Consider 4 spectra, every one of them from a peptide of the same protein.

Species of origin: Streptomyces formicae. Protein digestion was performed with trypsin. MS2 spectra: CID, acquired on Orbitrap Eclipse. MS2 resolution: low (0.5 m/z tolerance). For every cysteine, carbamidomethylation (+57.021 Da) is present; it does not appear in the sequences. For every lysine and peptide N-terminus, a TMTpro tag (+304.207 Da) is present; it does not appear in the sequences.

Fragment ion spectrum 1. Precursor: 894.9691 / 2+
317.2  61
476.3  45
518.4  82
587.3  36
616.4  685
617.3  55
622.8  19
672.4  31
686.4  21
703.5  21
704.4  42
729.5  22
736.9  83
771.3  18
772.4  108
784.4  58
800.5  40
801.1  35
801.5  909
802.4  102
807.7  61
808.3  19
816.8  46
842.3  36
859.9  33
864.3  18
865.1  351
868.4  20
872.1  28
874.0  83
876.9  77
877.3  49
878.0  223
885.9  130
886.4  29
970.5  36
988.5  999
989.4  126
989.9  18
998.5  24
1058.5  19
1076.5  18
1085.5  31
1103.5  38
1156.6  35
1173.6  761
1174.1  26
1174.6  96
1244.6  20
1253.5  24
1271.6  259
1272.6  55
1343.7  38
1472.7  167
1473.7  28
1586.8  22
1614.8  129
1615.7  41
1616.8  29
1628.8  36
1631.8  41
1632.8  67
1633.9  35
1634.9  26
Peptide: GRPADWADAVEAAR, 0.99
Fragment annotation:
y3	317.2
b2	518.4
y6	616.4
y6 isotope	617.3
b10++	672.4
b4	686.4
b11++	736.9
b12++	772.4
b5	801.5
y8	802.4
p-H2O++	885.9
y9	988.5
y9 isotope	989.4
b7	1058.5
y10-H2O	1085.5
y10	1103.5
b8	1173.6
y11	1174.6
b9	1244.6
y12-H2O	1253.5
y12	1271.6
y12 isotope	1272.6
b10	1343.7
b11	1472.7
b11 isotope	1473.7
a13	1586.8
b13	1614.8
b13 isotope	1615.7

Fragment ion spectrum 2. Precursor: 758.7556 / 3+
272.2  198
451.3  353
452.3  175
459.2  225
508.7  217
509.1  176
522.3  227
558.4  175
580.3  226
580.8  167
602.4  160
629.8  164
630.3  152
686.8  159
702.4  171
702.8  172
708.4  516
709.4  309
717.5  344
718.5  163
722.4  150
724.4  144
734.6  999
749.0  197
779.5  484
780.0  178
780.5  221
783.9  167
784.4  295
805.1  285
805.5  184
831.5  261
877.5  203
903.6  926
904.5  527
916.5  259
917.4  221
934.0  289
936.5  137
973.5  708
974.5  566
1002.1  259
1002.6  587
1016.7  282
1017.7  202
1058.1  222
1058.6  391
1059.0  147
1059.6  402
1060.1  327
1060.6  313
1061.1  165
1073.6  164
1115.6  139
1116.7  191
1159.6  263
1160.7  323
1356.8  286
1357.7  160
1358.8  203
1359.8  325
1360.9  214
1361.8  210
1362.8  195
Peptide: VVVDGEIVSVGHAGELHPR, 0.99
Fragment annotation:
y2	272.2
y4	522.3
y16+++ or b8++	558.4
y11++	580.3
y12++	629.8
y13++	686.8
y6	708.4
y6 isotope	709.4
b4	717.5
b4 isotope	718.5
y7	779.5
b13++	783.9
b15++ or y17-H2O++	877.5
b6	903.6
b6 isotope	904.5
y8	916.5
y18++	936.5
y9	973.5
b17++	1002.1
b7	1016.7
b7 isotope	1017.7
b8	1115.6
y11	1159.6
b11	1358.8

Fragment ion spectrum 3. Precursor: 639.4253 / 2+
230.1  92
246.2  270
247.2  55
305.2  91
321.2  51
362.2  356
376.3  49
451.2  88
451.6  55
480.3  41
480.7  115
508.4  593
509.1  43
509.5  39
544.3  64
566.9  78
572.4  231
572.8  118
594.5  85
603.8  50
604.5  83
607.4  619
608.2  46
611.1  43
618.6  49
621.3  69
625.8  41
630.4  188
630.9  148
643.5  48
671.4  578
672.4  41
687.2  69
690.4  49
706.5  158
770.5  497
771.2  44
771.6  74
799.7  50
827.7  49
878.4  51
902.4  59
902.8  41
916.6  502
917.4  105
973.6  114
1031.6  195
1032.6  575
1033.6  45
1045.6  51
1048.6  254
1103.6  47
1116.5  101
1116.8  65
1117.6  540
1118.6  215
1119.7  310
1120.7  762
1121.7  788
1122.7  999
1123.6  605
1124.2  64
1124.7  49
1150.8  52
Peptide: GPLVVGK, 0.99
Fragment annotation:
b1	362.2
y1	451.2
y2	508.4
b3	572.4
y3	607.4
y3 isotope	608.2
p-H2O++	630.4
a4	643.5
b4	671.4
b4 isotope	672.4
y4	706.5
b5	770.5
y6	916.6
y6 isotope	917.4

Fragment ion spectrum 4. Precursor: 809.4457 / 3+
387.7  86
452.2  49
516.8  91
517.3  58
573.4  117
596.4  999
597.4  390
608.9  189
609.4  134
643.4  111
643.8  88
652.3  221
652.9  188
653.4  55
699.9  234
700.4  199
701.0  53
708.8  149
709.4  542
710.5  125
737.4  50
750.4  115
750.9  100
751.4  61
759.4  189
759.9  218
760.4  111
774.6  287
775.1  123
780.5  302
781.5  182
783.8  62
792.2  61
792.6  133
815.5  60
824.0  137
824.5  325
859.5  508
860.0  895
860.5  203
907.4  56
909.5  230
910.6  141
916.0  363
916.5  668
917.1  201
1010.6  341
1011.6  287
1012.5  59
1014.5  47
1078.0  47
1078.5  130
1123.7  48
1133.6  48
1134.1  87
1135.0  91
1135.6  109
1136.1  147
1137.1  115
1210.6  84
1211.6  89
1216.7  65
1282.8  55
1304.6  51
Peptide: RPTDEEIASLTEALPVQPR, 0.99
Fragment annotation:
b4++	387.7
b5++	452.2
b6++	516.8
b7++	573.4
y5	596.4
y5 isotope	597.4
b8++	608.9
b9-H2O++	643.4
b9++	652.3
b10-H2O++	699.9
b10++	708.8
y6	709.4
y6 isotope	710.5
b11++	759.4
y7	780.5
y7 isotope	781.5
b12++	824.0
b13++	859.5
y8	909.5
y8 isotope	910.6
b14++	916.5
y9	1010.6
b17++	1078.5
y10	1123.7
y11	1210.6
b8	1216.7

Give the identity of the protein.
Phenylalanine--tRNA ligase beta subunit (pheT, A0A291Q3X9).

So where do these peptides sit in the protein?
GPLVVGK (46-52), RPTDEEIASLTEALPVQPR (609-627), GRPADWADAVEAAR (646-659), VVVDGEIVSVGHAGELHPR (689-707).

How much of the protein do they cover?
59 of its 837 residues (7%).